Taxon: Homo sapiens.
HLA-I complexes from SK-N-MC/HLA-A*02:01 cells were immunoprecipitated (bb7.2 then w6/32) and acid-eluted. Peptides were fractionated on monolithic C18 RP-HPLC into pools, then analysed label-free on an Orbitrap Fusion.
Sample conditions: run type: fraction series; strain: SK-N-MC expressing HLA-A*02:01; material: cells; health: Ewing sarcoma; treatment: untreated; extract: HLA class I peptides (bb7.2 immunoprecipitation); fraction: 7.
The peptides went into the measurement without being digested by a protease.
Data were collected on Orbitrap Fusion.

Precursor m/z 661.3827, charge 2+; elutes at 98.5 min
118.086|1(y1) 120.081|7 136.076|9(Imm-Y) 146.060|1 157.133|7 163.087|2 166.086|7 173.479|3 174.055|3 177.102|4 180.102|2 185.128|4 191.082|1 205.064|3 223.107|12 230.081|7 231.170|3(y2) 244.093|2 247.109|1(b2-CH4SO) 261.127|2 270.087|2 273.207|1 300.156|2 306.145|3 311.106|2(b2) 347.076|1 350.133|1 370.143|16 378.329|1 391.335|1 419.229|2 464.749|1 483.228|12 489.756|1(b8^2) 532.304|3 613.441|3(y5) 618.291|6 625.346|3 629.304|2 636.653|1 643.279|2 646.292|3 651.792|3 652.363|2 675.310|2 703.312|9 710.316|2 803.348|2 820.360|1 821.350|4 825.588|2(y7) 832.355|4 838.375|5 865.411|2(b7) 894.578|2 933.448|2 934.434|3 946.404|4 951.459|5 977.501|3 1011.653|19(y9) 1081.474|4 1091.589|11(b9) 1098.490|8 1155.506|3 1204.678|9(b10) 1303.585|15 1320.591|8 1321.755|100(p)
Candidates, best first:
1. YM[Oxidation]GELVRLILV - 99%
Monoisotopic mass: 1320.7475 Da
Error: +2.5 ppm
Explained intensity: 42%
Bonds covered: 7 of 10
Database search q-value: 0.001
Source protein: Hexokinase-2 (HK2, P52789)
Measured neutral mass: 1320.751 Da
Stretches of unproven order: Y1-M2, G3-E4, L5-V6